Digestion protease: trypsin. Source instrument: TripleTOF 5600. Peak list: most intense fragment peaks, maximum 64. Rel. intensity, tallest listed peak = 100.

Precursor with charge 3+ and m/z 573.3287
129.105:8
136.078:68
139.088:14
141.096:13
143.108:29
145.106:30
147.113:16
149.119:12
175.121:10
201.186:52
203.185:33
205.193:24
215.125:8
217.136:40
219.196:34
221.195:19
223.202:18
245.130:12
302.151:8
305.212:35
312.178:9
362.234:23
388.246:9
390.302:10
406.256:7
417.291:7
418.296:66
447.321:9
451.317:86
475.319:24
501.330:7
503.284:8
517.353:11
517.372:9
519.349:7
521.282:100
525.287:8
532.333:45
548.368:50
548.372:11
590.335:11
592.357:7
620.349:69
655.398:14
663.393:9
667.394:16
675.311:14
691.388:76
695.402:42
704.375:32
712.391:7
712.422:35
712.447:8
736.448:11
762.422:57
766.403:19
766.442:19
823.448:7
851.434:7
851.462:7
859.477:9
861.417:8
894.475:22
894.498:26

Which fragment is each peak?
y1 = 451.317, y3 = 655.398, y4 = 712.422, b1 = 406.256, b2 = 521.282, b3 = 620.349, b4 = 691.388, b5 = 762.422, b6 = 859.477, y4-NH3 = 695.402, a3 = 592.357, a4 = 663.393, intact tag = 305.212

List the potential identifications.
[iTRAQ8plex]-TDVAAPFGGFK[iTRAQ8plex]
Certainty: 0.99

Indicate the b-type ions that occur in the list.
b1, b2, b3, b4, b5 and b6.

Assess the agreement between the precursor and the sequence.
Taking 573.3293 as the calculated m/z, the error equals -1.0 ppm.

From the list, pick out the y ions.
y1, y3 and y4.

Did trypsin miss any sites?
No missed sites.